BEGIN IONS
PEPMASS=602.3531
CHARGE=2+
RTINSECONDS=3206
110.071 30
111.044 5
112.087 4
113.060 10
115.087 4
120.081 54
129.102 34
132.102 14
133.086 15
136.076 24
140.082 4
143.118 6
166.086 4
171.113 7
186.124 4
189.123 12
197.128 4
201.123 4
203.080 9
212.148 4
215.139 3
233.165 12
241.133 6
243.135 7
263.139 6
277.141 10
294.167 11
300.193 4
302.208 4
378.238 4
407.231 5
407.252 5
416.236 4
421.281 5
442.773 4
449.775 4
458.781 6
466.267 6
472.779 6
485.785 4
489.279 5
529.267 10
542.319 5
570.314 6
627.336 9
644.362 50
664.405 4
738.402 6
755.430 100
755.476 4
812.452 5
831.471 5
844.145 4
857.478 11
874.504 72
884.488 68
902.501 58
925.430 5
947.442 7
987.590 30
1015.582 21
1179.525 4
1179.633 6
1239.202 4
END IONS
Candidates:
  HRIYGKFLGL	confident
PTMs: none; Theoretical neutral mass: 1202.6924 Da; Precursor mass error: -0.6 ppm; Cleavages seen: 8 of 9; Residues the ladder does not order: H1-R2
Peak assignments: Imm-H (110.07) | Imm-R-NH3 (112.09) | Imm-F (120.08) | y1 (132.10) | Imm-Y (136.08) | y2-H2O (171.11) | internal GK (186.12) | y2 (189.12) | b2-NH3 (277.14) | b2 (294.17) | y3 (302.21) | b3 (407.25) | a4 (542.32) | b4 (570.31) | b5 (627.34) | b6-NH3 (738.40) | b6 (755.43) | a7 (874.50) | b7-H2O (884.49) | b7 (902.50) | a8 (987.59) | b8 (1015.58)

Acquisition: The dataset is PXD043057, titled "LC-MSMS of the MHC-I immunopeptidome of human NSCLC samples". The sample under study is from Homo sapiens. The analysis was done without digesting the sample with a protease. The peptides were measured on orbitrap.